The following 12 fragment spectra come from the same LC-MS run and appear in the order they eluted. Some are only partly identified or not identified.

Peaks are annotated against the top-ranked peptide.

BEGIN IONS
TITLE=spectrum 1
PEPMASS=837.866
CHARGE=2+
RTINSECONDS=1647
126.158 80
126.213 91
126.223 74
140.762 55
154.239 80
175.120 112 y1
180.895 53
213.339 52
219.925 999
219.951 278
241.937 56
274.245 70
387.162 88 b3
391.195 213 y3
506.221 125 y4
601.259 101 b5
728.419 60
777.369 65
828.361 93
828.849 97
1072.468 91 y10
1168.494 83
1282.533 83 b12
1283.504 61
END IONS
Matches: {"RDDVDVGASHDDSER at M+2": "90%"}
Chemical formula: C64H101N23O30 | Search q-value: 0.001

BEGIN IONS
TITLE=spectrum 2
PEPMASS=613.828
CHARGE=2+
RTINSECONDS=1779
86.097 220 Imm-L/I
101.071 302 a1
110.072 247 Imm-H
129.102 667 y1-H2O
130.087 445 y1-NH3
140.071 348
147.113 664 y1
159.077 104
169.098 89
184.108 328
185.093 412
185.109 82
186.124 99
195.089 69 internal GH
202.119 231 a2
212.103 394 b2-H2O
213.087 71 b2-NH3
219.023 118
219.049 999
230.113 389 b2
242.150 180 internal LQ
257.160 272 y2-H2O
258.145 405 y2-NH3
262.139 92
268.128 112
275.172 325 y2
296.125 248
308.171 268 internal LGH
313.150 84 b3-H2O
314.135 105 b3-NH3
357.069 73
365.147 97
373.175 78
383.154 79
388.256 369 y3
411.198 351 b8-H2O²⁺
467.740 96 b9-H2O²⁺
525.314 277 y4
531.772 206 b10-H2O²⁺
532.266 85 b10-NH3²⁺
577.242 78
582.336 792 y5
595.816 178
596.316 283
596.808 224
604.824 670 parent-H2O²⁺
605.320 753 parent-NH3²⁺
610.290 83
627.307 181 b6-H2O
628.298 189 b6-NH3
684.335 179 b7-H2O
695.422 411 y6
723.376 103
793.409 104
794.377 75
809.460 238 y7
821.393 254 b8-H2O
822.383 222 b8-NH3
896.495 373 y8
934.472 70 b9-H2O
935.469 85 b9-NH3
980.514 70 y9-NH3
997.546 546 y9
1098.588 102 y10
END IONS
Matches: {"QTTSNLGHLQK": "99%"}
Chemical formula: C51H87N17O18 | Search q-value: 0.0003 | From protein: 26S proteasome non-ATPase regulatory subunit 14 (Rpn11, Q9V3H2) | Location: 174-184

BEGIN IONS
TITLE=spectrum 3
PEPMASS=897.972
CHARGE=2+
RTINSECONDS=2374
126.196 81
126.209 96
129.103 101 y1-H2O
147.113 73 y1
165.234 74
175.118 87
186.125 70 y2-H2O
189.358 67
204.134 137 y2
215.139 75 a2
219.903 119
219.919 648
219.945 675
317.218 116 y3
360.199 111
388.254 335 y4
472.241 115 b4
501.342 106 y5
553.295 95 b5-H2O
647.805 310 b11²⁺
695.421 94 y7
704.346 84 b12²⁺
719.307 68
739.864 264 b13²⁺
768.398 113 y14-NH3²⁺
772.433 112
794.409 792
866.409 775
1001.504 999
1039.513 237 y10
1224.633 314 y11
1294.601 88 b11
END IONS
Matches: {"LEQTVK(cam)DNDGHLALGK": "75%", "anything else": "25%"}

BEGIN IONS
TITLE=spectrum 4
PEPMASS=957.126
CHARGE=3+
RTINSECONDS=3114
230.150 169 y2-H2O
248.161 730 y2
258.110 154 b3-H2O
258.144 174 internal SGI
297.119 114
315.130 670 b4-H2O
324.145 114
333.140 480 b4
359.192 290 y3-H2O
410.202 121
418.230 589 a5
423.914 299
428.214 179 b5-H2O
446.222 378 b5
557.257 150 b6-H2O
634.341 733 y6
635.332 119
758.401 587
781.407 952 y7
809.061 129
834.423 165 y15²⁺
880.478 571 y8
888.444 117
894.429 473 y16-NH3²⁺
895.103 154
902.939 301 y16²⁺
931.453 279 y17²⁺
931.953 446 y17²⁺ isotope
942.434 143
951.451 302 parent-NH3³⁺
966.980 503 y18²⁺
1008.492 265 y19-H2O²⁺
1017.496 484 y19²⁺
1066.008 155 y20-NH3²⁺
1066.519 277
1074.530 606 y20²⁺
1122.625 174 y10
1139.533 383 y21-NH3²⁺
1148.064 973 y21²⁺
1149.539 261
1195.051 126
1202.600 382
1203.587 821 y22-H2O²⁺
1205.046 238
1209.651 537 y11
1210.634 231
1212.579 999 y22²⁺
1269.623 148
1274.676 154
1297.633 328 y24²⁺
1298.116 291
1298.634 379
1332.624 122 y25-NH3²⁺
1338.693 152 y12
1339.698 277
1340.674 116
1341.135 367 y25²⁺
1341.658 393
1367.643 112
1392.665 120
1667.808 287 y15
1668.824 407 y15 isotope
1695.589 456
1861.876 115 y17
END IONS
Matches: {"TSSGIEFNTAGHSNQESGK(cam)VFGSLETK": "75%", "anything else": "25%"}

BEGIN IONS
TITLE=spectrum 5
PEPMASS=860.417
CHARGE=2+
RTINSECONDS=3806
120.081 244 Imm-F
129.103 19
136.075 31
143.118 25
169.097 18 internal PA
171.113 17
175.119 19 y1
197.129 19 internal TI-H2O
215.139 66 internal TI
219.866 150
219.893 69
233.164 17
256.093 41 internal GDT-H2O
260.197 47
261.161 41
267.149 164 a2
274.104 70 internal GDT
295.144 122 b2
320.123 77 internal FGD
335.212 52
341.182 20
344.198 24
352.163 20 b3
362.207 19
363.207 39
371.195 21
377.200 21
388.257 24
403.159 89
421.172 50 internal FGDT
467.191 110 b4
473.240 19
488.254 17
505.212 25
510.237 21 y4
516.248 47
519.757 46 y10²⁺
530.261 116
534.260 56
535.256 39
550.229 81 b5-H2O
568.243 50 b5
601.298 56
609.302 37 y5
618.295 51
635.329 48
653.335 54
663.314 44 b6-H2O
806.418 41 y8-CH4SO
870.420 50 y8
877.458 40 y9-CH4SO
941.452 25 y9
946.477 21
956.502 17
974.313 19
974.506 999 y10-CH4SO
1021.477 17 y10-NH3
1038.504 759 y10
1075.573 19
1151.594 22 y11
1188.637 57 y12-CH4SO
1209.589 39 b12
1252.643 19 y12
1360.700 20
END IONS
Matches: {"FFGDTIPAGGFVSM(ox)TR at M+1": "99%"}
Chemical formula: C78H115N19O23S | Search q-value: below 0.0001

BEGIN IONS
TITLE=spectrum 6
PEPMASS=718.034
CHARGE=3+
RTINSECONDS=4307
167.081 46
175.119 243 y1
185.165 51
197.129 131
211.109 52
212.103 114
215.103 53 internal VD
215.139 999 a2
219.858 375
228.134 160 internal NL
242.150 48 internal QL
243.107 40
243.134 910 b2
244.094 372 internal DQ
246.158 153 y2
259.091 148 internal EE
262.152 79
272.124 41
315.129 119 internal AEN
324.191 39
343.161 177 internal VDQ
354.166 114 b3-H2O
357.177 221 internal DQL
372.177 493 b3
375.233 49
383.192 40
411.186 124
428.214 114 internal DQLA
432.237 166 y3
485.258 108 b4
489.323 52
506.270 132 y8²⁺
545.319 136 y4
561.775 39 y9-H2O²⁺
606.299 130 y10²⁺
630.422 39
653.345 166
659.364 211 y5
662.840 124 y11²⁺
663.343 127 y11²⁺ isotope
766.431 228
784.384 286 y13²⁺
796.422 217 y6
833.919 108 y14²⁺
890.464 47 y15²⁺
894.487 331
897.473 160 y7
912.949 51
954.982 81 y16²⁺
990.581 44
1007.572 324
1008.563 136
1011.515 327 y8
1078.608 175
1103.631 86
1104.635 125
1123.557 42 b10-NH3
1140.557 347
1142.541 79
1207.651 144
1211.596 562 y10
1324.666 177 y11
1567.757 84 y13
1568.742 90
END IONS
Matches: {"LEELVDQLAENTHNLWAR at M+1": "99%"}
Chemical formula: C94H147N27O31 | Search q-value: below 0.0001 | From protein: Ryanodine receptor (RyR, Q24498) | Location: 983-1000

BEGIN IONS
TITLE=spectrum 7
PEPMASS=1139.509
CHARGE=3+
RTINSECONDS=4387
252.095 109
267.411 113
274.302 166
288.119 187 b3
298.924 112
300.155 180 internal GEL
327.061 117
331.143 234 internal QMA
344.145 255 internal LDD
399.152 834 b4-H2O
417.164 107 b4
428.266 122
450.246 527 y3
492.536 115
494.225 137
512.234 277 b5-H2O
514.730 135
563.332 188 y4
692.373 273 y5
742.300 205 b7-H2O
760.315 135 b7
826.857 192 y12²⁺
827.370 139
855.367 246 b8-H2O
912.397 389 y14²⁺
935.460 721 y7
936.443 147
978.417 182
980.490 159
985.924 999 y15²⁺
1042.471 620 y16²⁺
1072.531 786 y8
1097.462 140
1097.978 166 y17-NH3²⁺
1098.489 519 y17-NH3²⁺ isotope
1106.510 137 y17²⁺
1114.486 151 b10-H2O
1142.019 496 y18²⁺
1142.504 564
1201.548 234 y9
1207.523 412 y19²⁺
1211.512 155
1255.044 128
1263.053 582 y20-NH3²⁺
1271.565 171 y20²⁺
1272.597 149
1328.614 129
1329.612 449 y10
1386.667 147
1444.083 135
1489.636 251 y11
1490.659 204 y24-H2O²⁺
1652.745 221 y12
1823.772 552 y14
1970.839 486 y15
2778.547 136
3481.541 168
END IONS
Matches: {"ETGELDDLQMAQIFGNYC(cam)QEHNEELFQR at M+2": "99%"}
Chemical formula: C145H216N40O52S2 | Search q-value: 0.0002 | From protein: Acetyl-CoA carboxylase, isoform A (Acc, A1Z784) | Location: 1440-1467

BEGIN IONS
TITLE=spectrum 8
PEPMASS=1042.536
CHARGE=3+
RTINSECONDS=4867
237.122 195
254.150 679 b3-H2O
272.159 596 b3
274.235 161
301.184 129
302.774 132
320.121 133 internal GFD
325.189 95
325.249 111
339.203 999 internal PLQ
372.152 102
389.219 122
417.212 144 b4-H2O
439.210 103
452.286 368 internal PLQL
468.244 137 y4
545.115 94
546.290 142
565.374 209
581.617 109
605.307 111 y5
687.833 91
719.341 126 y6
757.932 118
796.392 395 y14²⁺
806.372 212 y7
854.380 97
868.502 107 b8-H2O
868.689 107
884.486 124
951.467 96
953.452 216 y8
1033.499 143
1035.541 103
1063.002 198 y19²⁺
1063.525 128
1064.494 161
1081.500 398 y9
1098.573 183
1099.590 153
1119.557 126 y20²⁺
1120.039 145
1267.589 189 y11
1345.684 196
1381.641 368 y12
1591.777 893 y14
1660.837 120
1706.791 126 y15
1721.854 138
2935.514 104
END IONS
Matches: {"VATYPLQLLGFDVDPLNSVQFSNHTGYK at M+2": "90%"}
Chemical formula: C144H215N35O43 | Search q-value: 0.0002

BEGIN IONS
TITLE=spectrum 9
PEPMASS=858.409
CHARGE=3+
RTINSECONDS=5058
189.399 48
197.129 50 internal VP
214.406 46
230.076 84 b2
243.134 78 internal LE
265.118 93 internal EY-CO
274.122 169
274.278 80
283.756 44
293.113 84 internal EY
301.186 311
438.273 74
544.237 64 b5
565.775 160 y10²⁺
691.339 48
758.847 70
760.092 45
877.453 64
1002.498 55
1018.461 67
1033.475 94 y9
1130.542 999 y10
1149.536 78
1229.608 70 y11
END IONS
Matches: {"DNSNLYMVLEYVPGGEMFSHLR at M+2": "60%", "anything else": "40%"}

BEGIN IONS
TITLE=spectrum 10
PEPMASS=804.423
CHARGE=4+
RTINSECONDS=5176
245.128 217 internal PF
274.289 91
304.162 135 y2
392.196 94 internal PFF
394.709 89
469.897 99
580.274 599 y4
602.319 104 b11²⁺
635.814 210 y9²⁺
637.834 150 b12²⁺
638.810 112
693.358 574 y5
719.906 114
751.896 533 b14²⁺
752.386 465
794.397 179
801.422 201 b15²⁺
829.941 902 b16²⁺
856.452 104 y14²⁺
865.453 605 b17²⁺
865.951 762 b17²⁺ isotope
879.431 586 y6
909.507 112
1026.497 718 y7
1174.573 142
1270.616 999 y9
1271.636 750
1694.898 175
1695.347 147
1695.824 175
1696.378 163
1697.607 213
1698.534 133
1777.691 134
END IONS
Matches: {"ILNHIM(ox)AVGTHALDVGALTPFFWLFEER at M+1": "90%"}
Chemical formula: C151H225N37O39S | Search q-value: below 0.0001 | From protein: Complex I-49kD (ND-49, Q9V4E0) | Location: 185-212

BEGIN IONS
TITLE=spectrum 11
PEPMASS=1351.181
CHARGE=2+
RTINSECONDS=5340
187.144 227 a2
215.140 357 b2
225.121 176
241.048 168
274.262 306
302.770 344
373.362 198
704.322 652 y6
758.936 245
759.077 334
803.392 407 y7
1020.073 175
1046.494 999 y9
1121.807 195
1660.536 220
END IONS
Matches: {"TLVQSQGVQDALDSLVGWVNQAEDK at M+1": "60%", "anything else": "40%"}

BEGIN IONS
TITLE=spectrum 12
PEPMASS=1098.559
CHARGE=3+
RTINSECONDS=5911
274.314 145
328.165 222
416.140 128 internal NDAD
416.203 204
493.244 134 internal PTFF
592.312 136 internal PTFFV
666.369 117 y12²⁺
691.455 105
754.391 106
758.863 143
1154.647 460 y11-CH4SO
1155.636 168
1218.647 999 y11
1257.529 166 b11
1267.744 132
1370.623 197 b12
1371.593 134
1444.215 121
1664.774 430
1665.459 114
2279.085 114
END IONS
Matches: {"FLYENDADFAAIPTFFVLPGLLLQM(ox)STDK at M+1": "55%", "anything else": "45%"}

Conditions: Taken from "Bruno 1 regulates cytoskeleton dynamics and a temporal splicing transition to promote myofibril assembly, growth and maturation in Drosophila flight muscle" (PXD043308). The sample was obtained from Drosophila melanogaster. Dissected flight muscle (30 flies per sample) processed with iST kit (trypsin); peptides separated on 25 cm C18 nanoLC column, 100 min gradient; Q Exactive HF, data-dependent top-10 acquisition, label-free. Sample details: material: flight muscle. The proteins had been digested by trypsin. Mass spectrometer: Q Exactive HF. Fragmentation method: HCD.